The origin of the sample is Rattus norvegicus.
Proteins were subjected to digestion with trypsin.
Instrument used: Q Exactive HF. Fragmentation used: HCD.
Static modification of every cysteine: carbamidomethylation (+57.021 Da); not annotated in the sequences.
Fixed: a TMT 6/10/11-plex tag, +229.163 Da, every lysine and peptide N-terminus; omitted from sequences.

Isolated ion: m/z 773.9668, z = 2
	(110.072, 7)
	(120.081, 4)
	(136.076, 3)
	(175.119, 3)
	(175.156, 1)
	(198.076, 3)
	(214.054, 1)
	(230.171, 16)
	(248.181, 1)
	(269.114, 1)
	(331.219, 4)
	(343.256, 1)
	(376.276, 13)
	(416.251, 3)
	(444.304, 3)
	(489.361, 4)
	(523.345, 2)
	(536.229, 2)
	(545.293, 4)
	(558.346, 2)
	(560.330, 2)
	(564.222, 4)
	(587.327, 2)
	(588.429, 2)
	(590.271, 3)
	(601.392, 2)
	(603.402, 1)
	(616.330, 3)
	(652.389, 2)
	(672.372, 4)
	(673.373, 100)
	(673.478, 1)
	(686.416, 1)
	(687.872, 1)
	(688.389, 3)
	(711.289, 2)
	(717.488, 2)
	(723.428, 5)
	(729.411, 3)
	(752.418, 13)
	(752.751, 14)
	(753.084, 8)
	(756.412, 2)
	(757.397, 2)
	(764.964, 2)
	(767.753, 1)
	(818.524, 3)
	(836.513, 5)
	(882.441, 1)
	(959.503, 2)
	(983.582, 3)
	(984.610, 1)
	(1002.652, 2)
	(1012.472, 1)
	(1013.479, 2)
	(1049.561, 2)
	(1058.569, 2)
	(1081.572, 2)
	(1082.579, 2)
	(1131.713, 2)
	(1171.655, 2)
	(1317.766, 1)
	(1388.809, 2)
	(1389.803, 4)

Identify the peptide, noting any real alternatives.
WEALTEVLK
Probability correct: 99%
Runners-up: none in contention

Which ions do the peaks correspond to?
cleaved tag 230.171
y1 376.276
y2 489.361
b2 545.293
b4 729.411
y5 818.524
b3 616.330
b1 416.251
prec-H2O^2 764.964
b7 1058.569
b6 959.503
y7 1002.652
y3 588.429
b8 1171.655